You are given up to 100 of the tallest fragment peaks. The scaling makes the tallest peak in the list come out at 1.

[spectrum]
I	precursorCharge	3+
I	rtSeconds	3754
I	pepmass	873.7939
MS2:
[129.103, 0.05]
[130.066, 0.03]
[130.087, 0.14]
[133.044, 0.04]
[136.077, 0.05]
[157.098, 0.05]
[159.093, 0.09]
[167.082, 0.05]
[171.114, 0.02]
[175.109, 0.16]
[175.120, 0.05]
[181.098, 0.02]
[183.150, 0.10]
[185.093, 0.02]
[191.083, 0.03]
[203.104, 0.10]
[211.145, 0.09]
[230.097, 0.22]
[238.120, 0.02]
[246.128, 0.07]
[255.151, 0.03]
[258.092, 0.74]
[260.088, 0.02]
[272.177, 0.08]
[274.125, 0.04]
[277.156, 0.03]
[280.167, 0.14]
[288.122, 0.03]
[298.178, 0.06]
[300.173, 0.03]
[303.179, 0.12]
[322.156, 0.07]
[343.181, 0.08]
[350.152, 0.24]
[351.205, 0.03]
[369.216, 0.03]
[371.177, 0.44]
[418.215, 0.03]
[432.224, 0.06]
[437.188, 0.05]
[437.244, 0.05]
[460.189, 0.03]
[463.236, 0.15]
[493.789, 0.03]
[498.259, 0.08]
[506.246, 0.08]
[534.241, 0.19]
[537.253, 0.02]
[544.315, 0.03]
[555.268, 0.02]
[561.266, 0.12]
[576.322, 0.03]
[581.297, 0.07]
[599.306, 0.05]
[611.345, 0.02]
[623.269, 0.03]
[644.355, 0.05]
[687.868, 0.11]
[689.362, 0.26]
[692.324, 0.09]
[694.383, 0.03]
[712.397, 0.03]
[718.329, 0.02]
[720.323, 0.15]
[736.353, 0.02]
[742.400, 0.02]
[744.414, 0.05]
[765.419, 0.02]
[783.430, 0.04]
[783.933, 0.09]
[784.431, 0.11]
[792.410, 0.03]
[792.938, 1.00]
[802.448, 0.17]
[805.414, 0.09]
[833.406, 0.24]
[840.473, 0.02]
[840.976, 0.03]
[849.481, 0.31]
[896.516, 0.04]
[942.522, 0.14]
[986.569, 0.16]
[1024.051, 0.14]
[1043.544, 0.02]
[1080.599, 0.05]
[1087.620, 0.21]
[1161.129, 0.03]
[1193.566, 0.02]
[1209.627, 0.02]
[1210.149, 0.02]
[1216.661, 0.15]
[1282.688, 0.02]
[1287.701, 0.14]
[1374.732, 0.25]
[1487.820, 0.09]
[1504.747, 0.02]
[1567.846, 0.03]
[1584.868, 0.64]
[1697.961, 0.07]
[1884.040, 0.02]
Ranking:
1. TTPC(+57.02)IYWLPLSAETIAIKEEQR 90%
Formula: C118H187N29O36S | Mass error: +7.0 ppm | Cleavages seen: 19 of 21 | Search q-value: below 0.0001 | From protein: Venom dipeptidyl peptidase 4 (LOC113501552, A0A7E5WD01) | Organism: Trichoplusia ni | Stretches of unproven order: P3-C4
Fragment ions: 175.120 y1 | 303.179 y2 | 432.224 y3 | 561.266 y4 | 689.362 y5 | 802.448 y6 | 437.244 y7²⁺ | 986.569 y8 | 493.789 y8²⁺ | 1087.620 y9 | 544.315 y9²⁺ | 1216.661 y10 | 1287.701 y11 | 644.355 y11²⁺ | 1374.732 y12 | 687.868 y12²⁺ | 1487.820 y13 | 744.414 y13²⁺ | 1584.868 y14 | 792.938 y14²⁺ | 1697.961 y15 | 849.481 y15²⁺ | 1884.040 y16 | 942.522 y16²⁺ | 1024.051 y17²⁺ | 1080.599 y18²⁺ | 203.104 b2 | 460.189 b4 | 784.431 y6-H2O | 1567.846 y14-NH3 | 783.933 y14-H2O²⁺ | 840.473 y15-H2O²⁺ | 840.976 y15-NH3²⁺ | 185.093 b2-H2O | 555.268 b5-H2O | 718.329 b6-H2O | 175.109 a2 | 183.150 internal LP-CO | 211.145 internal LP | 230.097 internal PC(+57.02)-CO | 246.128 internal C(+57.02)I-CO | 258.092 internal PC(+57.02) | 272.177 internal WL-CO | 274.125 internal C(+57.02)I | 277.156 internal IY | 280.167 internal PLS-H2O | 288.122 internal SAE | 298.178 internal PLS | 300.173 internal WL | 322.156 internal YW-CO | 350.152 internal YW | 369.216 internal PLSA | 371.177 internal PC(+57.02)I | 437.188 internal C(+57.02)IY | 463.236 internal IYW | 498.259 internal PLSAE | 534.241 internal PC(+57.02)IY | 576.322 internal IYWL | 599.306 internal PLSAET | 623.269 internal C(+57.02)IYW | 720.323 internal PC(+57.02)IYW | 833.406 internal PC(+57.02)IYWL | 133.044 immonium C(cam) | 136.077 immonium Y | 159.093 immonium W

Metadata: Sample organism: Trichoplusia ni. Conditions of this sample: strain: High Five cells; material: purified recombinant human UBR4/KCMF1/CALM1 complex with copurified insect proteins; extract: HisTrap affinity and size-exclusion purification. enzyme=trypsin. Acquisition: HCD on Orbitrap Exploris 480.